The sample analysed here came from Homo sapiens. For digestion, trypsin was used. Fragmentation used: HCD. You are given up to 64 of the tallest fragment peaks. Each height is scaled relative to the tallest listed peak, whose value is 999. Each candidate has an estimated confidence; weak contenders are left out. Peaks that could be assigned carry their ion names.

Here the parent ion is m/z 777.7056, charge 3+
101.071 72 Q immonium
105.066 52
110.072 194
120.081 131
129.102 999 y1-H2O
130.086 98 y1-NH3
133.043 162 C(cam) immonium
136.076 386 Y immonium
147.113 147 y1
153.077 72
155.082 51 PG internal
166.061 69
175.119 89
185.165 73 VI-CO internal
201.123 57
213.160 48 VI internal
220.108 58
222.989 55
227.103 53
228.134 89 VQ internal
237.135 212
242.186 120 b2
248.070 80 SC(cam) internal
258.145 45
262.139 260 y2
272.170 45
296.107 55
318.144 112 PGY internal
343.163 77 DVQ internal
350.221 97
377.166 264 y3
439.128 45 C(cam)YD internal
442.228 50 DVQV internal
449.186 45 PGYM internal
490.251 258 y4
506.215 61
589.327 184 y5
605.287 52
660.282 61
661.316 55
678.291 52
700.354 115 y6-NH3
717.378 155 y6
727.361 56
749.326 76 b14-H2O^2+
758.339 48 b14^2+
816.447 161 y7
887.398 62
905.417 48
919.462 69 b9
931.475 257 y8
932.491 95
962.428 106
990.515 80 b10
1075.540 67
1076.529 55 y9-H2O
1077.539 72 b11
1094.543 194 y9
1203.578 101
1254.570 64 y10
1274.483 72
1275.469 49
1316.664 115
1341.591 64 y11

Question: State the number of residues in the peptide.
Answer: 21 residues long.

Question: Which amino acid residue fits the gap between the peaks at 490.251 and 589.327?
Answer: Between the peaks lies a gap of 99.076, matching valine (V), for which the residue mass is 99.068.

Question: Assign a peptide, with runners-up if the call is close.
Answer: IKPGYMGTAASC(cam)YDVQVIDDK (prob. 0.99)

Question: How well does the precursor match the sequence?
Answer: Using the theoretical m/z of 777.7047, one obtains an error of +1.2 ppm.

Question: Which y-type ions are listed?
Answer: y1, y2, y3, y4, y5, y6, y7, y8, y9, y10 and y11.

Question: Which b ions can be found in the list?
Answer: b2, b9, b10, b11 and b14.

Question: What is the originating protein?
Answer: Acyl-coenzyme A synthetase ACSM2B, mitochondrial (ACSM2B, Q68CK6), residues 378 to 398.